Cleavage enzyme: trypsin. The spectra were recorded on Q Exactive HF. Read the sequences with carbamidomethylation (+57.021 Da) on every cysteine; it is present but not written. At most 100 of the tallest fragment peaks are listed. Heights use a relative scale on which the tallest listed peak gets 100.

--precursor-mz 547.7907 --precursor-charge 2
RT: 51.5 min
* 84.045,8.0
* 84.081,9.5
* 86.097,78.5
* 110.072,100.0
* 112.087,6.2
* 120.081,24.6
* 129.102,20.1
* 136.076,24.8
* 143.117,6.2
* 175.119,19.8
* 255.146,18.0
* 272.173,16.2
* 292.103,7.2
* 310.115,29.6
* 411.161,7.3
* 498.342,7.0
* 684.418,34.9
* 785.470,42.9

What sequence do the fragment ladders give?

The precursor's neutral mass is 1093.567 Da, given m/z 547.7907 and charge 2+.

y series, read from the C-terminus, beginning at water plus a proton (19.018):
y1 175.119: +156.101 = R
y2 272.173: +97.054 = P
y4 498.342: +226.169 = perhaps L/I + L/I
y5 684.418: +186.076 = W
y6 785.470: +101.052 = T
Last y ion to whole peptide (MH+): 309.10 = a stretch that the mass alone does not identify

b ions, from the N-terminus, starting at a proton (1.007):
b ion 310.115: +309.108 = a stretch that the mass alone does not identify
b ion 411.161: +101.046 = T

Reading, N- to C-terminus: [309.108]TW[226.169]PR (unresolved stretches are given as masses).

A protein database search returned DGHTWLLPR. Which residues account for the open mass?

- DGH: calculated 309.107, observed 309.108
- LL: calculated 226.168, observed 226.169
Whole peptide: calculated 1093.567 Da, measured 1093.567.

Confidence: very strong, 99%
Ions assigned: 86.097 (immonium L/I); 110.072 (immonium H); 112.087 (immonium R-NH3); 175.119 (y(1)); 255.146 (y(2)-NH3); 272.173 (y(2)); 292.103 (b(3)-H2O); 310.115 (b(3)); 411.161 (b(4)); 498.342 (y(4)); 684.418 (y(5)); 785.470 (y(6))